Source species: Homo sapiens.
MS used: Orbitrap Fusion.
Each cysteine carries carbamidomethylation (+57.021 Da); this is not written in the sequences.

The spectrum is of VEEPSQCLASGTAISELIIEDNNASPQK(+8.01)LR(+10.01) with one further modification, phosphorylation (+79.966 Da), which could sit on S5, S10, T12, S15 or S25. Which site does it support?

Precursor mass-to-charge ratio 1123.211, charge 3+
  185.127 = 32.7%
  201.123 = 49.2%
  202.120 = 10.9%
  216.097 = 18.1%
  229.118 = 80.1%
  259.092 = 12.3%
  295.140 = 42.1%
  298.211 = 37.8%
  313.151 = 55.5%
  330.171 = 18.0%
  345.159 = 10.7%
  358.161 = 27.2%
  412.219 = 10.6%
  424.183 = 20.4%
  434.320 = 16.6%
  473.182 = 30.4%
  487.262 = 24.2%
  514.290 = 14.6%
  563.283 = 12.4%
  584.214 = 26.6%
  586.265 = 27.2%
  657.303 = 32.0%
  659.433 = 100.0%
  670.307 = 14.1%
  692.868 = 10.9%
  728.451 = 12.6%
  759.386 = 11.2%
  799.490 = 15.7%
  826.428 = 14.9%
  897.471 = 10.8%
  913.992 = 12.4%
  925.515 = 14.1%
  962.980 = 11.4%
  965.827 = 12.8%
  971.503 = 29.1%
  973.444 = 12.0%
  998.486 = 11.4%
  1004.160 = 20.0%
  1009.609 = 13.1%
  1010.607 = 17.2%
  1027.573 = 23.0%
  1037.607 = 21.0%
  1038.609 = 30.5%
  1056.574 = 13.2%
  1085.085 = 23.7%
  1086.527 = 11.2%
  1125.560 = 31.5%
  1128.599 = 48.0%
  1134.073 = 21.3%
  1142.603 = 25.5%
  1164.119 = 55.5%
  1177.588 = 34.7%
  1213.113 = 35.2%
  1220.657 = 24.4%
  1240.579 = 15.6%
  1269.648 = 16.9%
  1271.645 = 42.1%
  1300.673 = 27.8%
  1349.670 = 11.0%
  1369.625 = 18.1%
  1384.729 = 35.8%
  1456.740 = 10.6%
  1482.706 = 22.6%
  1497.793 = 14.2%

The modification must be on S25, not on S15, to fit y10 at 1240.579, y11 at 1369.625 and y12 at 1482.706. The fragment evidence, y10 at 1240.579, y11 at 1369.625 and y12 at 1482.706, agrees with S25 but not with T12. Fits S25, not S10: y9 at 1125.560, y20++ at 1134.073 and y12 at 1482.706. Site = S25; peptide = VEEPSQCLASGTAISELIIEDNNAS(+79.97)PQK(+8.01)LR(+10.01).

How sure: 99%
Annotated peaks: 185.127 y1 | 298.211 y2 | 434.320 y3 | 659.433 y5 | 826.428 y6 | 897.471 y7 | 1125.560 y9 | 563.283 y9++ | 1240.579 y10 | 1369.625 y11 | 1482.706 y12 | 962.980 y16++ | 1134.073 y20++ | 1177.588 y21++ | 1213.113 y22++ | 1269.648 y23++ | 1349.670 y24++ | 1004.160 y27+++ | 229.118 b2 | 358.161 b3 | 670.307 b6 | 728.451 y6-H3PO4 | 799.490 y7-H3PO4 | 1027.573 y9-H3PO4 | 514.290 y9-H3PO4++ | 1142.603 y10-H3PO4 | 1271.645 y11-H3PO4 | 1384.729 y12-H3PO4 | 692.868 y12-H3PO4++ | 913.992 y16-H3PO4++ | 1056.574 y19-H3PO4++ | 1085.085 y20-H3PO4++ | 1128.599 y21-H3PO4++ | 1164.119 y22-H3PO4++ | 1220.657 y23-H3PO4++ | 1300.673 y24-H3PO4++ | 1456.740 y27-H3PO4++ | 201.123 a2 | 216.097 SQ internal | 259.092 EE internal | 295.140 PSQ-H2O internal | 313.151 PSQ internal | 330.171 ISE internal | 345.159 CLA internal | 473.182 PSQC internal | 586.265 PSQCL internal | 657.303 PSQCLA internal